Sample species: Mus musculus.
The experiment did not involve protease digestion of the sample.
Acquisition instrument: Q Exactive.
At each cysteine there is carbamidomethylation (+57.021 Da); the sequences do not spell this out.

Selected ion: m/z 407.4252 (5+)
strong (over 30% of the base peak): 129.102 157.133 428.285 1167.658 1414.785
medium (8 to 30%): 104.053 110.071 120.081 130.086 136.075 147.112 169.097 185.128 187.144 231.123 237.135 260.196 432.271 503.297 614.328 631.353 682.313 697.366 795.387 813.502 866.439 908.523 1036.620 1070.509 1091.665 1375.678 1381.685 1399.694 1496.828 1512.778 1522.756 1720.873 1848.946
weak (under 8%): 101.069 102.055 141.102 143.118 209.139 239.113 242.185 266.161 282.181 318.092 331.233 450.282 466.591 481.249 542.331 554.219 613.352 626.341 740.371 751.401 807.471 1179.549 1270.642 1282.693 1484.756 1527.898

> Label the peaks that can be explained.
imm M 104.053, imm H 110.071, y1-H2O 129.102, y1-NH3 130.086, int PA-CO 141.102, y1 147.112, a2 157.133, int PA 169.097, b2 185.128, int HV-CO 209.139, int HV 237.135, int TH 239.113, y2-H2O 242.185, y2 260.196, int KH 266.161, int PAL 282.181, int SDD 318.092, y3 331.233, y4 428.285, b4-H2O 432.271, b4 450.282, int THKN 481.249, y5 542.331, b7 751.401, y7 807.471, b8 866.439, y8 908.523, y9 1036.620, y10 1167.658, y11 1282.693, y13 1484.756, y15 1720.873, y16 1848.946

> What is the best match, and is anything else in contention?
ALKHVSDDMKTHKNPALK
Certainty: 0.99

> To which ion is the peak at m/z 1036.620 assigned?
The identity of the m/z 1036.620 peak is y9: the last 9 residues (KTHKNPALK), charge 1+.

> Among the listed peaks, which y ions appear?
y1, y2, y3, y4, y5, y7, y8, y9, y10, y11, y13, y15 and y16.

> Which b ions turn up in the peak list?
b2, b4, b7 and b8.